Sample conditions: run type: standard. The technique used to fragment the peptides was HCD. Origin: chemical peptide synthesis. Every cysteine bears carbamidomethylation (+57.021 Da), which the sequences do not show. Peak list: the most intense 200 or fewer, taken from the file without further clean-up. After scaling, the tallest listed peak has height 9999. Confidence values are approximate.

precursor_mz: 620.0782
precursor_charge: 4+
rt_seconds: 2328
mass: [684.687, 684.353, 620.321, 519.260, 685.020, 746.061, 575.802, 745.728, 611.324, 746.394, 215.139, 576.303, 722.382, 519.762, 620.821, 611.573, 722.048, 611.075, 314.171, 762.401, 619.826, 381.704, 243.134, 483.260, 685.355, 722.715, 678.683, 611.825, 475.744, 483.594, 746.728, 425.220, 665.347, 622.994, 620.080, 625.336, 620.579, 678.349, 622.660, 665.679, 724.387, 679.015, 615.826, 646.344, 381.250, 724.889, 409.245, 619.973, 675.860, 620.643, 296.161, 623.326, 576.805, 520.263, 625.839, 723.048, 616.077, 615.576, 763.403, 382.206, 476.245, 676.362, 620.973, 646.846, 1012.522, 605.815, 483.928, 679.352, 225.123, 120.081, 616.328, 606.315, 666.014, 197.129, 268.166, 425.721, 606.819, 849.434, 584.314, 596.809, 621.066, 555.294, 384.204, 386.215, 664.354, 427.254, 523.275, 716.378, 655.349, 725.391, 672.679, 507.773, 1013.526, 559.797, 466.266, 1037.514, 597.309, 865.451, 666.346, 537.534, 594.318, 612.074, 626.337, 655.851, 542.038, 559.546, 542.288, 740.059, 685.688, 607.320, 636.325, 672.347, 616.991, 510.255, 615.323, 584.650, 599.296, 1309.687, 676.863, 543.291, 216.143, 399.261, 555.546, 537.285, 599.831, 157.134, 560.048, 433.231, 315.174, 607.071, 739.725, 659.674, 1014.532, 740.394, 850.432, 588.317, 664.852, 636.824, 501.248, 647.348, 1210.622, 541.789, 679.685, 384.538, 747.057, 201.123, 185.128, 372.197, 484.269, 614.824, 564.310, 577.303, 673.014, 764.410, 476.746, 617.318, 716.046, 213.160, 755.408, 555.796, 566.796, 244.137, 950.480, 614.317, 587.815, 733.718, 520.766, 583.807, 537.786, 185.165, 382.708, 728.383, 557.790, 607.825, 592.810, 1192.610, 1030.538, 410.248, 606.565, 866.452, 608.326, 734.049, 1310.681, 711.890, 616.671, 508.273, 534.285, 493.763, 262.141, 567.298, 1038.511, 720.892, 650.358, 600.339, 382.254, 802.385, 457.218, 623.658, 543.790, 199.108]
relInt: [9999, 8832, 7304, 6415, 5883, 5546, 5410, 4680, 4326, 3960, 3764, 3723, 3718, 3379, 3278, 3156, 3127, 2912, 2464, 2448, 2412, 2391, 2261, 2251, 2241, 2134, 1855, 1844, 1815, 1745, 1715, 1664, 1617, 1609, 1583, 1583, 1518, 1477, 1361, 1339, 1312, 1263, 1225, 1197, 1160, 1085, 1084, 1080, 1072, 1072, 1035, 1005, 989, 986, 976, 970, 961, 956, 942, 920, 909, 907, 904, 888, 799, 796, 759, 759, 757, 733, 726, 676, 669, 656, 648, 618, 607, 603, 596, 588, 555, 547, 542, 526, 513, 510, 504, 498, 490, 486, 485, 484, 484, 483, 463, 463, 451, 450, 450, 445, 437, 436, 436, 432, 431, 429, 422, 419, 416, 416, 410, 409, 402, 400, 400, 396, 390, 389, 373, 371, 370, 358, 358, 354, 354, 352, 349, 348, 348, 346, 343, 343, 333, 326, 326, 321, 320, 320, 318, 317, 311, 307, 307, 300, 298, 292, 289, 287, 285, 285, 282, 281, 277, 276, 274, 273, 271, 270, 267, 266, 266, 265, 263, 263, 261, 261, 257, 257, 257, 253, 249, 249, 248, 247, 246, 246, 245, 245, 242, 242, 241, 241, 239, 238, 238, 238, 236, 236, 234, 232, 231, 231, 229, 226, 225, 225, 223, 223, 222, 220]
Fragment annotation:
386.22,y4
523.28,y5
262.14,y5²⁺
665.35,y7
762.40,y8
381.70,y8²⁺
849.43,y9
425.22,y9²⁺
950.48,y10
475.74,y10²⁺
1037.51,y11
519.26,y11²⁺
575.80,y12²⁺
384.20,y12³⁺
625.34,y13²⁺
675.86,y14²⁺
724.39,y15²⁺
483.26,y15³⁺
584.31,y17³⁺
622.66,y18³⁺
684.35,y20³⁺
722.05,y21³⁺
541.79,y21⁴⁺
745.73,y22³⁺
559.55,y22⁴⁺
587.82,y23⁴⁺
243.13,b2
314.17,b3
427.25,b4
1030.54,b9
614.82,b11²⁺
664.35,b12²⁺
720.89,b13²⁺
510.26,y11-H2O²⁺
566.80,y12-H2O²⁺
225.12,b2-H2O
296.16,b3-H2O
409.25,b4-H2O
466.27,b5-H2O
865.45,b8-H2O
433.23,b8-H2O²⁺
1012.52,b9-H2O
555.29,b10-H2O²⁺
1210.62,b11-H2O
605.82,b11-H2O²⁺
1309.69,b12-H2O
655.35,b12-H2O²⁺
711.89,b13-H2O²⁺
755.41,b14-H2O²⁺
215.14,a2
399.26,a4
615.58,p-H2O⁴⁺
615.83,p-NH3⁴⁺
620.08,p⁴⁺
157.13,internal LA-CO
185.13,internal LA
185.17,internal VL-CO
199.11,internal PT
201.12,internal TV
213.16,internal VL
457.22,internal GQDR
120.08,immonium F
216.14,a2 isotope
244.14,b2 isotope
315.17,b3 isotope
382.21,y8²⁺ isotope
382.71,y8²⁺ 2nd isotope
384.54,y12³⁺ isotope
410.25,b4-H2O isotope
425.72,y9²⁺ isotope
476.25,y10²⁺ isotope
476.75,y10²⁺ 2nd isotope
483.59,y15³⁺ isotope
483.93,y15³⁺ 2nd isotope
519.76,y11²⁺ isotope
520.26,y11²⁺ 2nd isotope
520.77,y11²⁺ 3rd isotope
542.04,y21⁴⁺ isotope
542.29,y21⁴⁺ 2nd isotope
555.80,b10-H2O²⁺ isotope
559.80,y22⁴⁺ isotope
560.05,y22⁴⁺ 2nd isotope
567.30,y12-H2O²⁺ isotope
576.30,y12²⁺ isotope
576.81,y12²⁺ 2nd isotope
577.30,y12²⁺ 3rd isotope
584.65,y17³⁺ isotope
606.32,b11-H2O²⁺ isotope
606.82,b11-H2O²⁺ 2nd isotope
607.32,b11-H2O²⁺ 3rd isotope
615.32,b11²⁺ isotope
616.08,p-NH3⁴⁺ isotope
616.33,p-NH3⁴⁺ 2nd isotope
622.99,y18³⁺ isotope
623.33,y18³⁺ 2nd isotope
623.66,y18³⁺ 3rd isotope
625.84,y13²⁺ isotope
626.34,y13²⁺ 2nd isotope
655.85,b12-H2O²⁺ isotope
664.85,b12²⁺ isotope
666.35,y7 isotope
676.36,y14²⁺ isotope
676.86,y14²⁺ 2nd isotope
684.69,y20³⁺ isotope
685.02,y20³⁺ 2nd isotope
685.36,y20³⁺ 3rd isotope
722.38,y21³⁺ isotope
722.72,y21³⁺ 2nd isotope
723.05,y21³⁺ 3rd isotope
724.89,y15²⁺ isotope
725.39,y15²⁺ 2nd isotope
746.06,y22³⁺ isotope
746.39,y22³⁺ 2nd isotope
746.73,y22³⁺ 3rd isotope
763.40,y8 isotope
764.41,y8 2nd isotope
850.43,y9 isotope
866.45,b8-H2O isotope
1013.53,b9-H2O isotope
1014.53,b9-H2O 2nd isotope
1038.51,y11 isotope
1310.68,b12-H2O isotope
Peptide: ELALGQDRFPTVLSTSPAAHGGPR (99%)
Mods: none | Chemical formula: C108H173N33O34 | Calculated mass: 2476.2823 Da | Mass error: +0.6 ppm | Explained intensity: 71% | Cleavages seen: 17 of 23 | Residues the ladder does not order: G5-Q6, R8-F9, G21-R24